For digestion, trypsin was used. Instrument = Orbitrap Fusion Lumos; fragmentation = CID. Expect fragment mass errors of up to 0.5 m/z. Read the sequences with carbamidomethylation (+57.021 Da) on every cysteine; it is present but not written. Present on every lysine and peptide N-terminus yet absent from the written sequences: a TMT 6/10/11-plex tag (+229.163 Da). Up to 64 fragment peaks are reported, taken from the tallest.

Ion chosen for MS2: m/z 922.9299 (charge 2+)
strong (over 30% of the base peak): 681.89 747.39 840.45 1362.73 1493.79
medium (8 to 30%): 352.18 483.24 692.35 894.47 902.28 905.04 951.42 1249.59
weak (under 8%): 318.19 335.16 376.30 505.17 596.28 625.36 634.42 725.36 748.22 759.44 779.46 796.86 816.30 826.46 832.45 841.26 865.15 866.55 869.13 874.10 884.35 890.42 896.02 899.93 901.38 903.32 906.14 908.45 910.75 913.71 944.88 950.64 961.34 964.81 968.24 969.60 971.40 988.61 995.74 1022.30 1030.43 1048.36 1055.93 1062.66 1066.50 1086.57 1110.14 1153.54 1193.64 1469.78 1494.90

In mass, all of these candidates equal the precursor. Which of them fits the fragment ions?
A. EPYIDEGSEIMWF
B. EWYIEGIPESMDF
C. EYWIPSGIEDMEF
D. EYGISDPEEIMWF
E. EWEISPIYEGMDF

D; EYGISDPEEIMWF. Count the b and y ions that match: 8 for A, 2 for B, 2 for C, 13 for D and 2 for E.

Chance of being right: 99%
Fragment annotation: y2 352.18 | y3 483.24 | y4 596.28 | y5 725.36 | y7 951.42 | y8 1066.50 | y9 1153.54 | b4 692.35 | b5 779.46 | b6 894.47 | b9 1249.59 | b10 1362.73 | b11 1493.79 | y2-NH3 335.16 | b11+i 1494.90